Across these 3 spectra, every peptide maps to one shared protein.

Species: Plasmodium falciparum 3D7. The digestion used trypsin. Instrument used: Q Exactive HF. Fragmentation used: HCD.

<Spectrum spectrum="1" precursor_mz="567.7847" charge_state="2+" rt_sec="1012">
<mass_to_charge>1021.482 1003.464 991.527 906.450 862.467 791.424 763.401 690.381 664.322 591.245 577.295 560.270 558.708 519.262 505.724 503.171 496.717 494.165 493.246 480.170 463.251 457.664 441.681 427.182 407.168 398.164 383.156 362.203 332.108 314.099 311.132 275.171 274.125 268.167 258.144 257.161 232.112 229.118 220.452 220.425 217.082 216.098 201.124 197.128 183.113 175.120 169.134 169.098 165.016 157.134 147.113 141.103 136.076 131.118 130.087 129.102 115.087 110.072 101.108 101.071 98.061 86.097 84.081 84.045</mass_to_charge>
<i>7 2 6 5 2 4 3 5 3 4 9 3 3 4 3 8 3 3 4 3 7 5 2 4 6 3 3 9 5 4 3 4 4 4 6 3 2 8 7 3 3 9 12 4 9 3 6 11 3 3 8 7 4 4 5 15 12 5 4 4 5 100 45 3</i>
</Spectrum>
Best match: IDDTLNTSQK, 0.99
Assignments: L/I immonium (86.097), K-NH3 immonium (84.081), y1-H2O (129.102), a2 (201.124), y5 (577.295), y3 (362.203), internal NT (216.098), y1 (147.113), b2 (229.118), y9 (1021.482), y4 (463.251), y2-NH3 (258.144), internal DDT (332.108), y1-NH3 (130.087), y6 (690.381), y8 (906.450), y7 (791.424), Q immonium (101.071), internal DDT-H2O (314.099), y2 (275.171), K immonium (101.108), b4-H2O (427.182), internal DT (217.082), y2-H2O (257.161), y5-NH3 (560.270), Q-NH3 immonium (84.045), y9-H2O (1003.464)

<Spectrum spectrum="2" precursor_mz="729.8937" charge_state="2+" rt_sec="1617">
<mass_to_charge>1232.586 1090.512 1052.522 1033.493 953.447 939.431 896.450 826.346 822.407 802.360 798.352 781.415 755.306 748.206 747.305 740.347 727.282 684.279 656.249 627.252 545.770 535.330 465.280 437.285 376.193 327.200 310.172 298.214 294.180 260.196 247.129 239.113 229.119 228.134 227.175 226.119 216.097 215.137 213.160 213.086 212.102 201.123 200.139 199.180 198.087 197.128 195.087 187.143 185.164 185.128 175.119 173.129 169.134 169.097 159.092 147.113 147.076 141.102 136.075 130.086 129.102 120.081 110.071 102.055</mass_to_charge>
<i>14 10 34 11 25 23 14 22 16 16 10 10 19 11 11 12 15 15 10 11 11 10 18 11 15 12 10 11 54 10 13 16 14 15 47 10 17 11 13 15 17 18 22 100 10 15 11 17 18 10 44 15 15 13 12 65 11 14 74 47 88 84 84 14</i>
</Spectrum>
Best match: LIAAGHDSGMVIFK, 0.99
Assignments: a2 (199.180), y1-H2O (129.102), H immonium (110.071), F immonium (120.081), y1 (147.113), y2 (294.180), y1-NH3 (130.086), b2 (227.175), b11 (1052.522), b10 (953.447), internal VI-CO (185.164), b9 (822.407), y8 (896.450), internal VI (213.160), b3 (298.214), internal GH (195.087), y10++ (545.770), y7 (781.415), internal IA (185.128)

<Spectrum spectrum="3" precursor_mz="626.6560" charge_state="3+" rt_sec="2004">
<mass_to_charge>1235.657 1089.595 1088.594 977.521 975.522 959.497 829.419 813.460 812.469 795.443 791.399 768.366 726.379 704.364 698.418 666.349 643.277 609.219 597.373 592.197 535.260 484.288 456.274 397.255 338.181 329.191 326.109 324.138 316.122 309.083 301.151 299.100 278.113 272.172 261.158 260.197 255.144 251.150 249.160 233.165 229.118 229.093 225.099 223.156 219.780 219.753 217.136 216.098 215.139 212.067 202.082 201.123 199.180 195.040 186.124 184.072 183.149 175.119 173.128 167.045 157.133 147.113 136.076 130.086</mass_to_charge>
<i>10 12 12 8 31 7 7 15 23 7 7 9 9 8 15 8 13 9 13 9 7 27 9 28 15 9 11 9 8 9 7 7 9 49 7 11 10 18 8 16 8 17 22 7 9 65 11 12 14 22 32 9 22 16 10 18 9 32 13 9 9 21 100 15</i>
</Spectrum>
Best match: NNNSNVFIYNTLSHLK, 0.99
Assignments: Y immonium (136.076), y8 (975.522), y3 (397.255), y4 (484.288), y7 (812.469), b2-NH3 (212.067), y1 (147.113), b2 (229.093), y6 (698.418), y1-NH3 (130.086), internal LSH (338.181), y5 (597.373), b6 (643.277), y2 (260.197), b3-NH3 (326.109), internal NNS (316.122), y7-NH3 (795.443), internal SNV (301.151)

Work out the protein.
Coatomer alpha subunit, putative (PF3D7_0606700, C6KSR5).